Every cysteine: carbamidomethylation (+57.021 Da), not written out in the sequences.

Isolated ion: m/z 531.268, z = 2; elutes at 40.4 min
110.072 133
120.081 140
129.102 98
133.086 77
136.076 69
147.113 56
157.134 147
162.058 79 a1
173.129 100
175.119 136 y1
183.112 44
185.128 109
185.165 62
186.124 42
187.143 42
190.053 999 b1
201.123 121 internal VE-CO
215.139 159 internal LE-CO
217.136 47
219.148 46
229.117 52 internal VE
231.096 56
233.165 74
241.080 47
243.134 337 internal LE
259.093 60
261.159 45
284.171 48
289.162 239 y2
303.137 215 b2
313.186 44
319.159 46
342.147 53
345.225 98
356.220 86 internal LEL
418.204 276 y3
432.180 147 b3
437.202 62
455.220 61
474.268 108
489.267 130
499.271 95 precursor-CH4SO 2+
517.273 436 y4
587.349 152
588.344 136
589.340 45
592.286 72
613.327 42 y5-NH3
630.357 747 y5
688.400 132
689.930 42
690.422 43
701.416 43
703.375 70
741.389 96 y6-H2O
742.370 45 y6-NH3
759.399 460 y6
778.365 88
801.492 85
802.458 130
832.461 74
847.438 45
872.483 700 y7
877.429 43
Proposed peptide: [+42.0106]-M[+15.9949]LELVENR 99%
Modifications: acetylation on the N-terminus and oxidation on M1
From protein: Inhibitor of growth protein 2 (ING2, Q9H160)
Taxon: Homo sapiens

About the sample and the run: Taxonomy: Homo sapiens. Fragmentation by HCD.